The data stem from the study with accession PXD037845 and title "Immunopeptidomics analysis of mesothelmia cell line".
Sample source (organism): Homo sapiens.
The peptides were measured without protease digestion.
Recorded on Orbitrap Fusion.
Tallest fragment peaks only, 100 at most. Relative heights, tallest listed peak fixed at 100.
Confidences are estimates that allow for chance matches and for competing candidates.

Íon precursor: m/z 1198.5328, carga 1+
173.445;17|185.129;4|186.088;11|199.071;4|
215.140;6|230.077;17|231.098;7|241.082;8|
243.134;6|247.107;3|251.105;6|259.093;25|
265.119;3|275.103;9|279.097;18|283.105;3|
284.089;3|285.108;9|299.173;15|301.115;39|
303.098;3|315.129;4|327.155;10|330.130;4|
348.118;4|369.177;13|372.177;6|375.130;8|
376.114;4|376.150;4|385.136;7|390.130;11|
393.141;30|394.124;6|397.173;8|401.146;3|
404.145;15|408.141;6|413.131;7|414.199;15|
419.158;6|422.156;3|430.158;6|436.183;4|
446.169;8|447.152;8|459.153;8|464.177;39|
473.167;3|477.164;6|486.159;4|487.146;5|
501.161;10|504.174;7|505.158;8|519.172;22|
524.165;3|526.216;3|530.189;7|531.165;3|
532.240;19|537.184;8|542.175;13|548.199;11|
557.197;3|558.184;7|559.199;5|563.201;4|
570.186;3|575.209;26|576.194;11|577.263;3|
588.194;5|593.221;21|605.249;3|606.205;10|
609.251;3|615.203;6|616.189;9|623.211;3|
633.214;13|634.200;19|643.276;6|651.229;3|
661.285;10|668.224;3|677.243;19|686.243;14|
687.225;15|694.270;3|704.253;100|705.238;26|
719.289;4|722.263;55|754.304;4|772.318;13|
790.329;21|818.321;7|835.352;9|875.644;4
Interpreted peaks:
* 704.25 = b6-H2O
* 722.26 = b6
* 464.18 = internal-YDNA
* 301.12 = internal-DNA
* 393.14 = internal-YDN
* 705.24 = b6-NH3
* 259.09 = b2
* 634.20 = b5-NH3
* 299.17 = internal-NAI
* 414.20 = internal-DNAI
* 633.21 = b5-H2O
* 390.13 = internal-EYD-H2O
* 835.35 = b7
* 537.18 = b4
* 231.10 = a2
* 818.32 = b7-NH3
* 251.11 = y2
* 408.14 = internal-EYD
* 422.16 = b3
* 651.23 = b5
* 694.27 = a6
Peptide: EEYDNAIITM
Assignment confidence: 0.99
PTMs: none
Elemental formula: C51H79N11O20S
Theoretical neutral mass: 1197.5224 Da
Intensity explained: 41%
Protein match: Clathrin heavy chain 1 (CLTC, Q00610)
Protein positions: 1369-1378
Measured neutral mass: 1197.526 Da
Residues the ladder does not order: T9-M10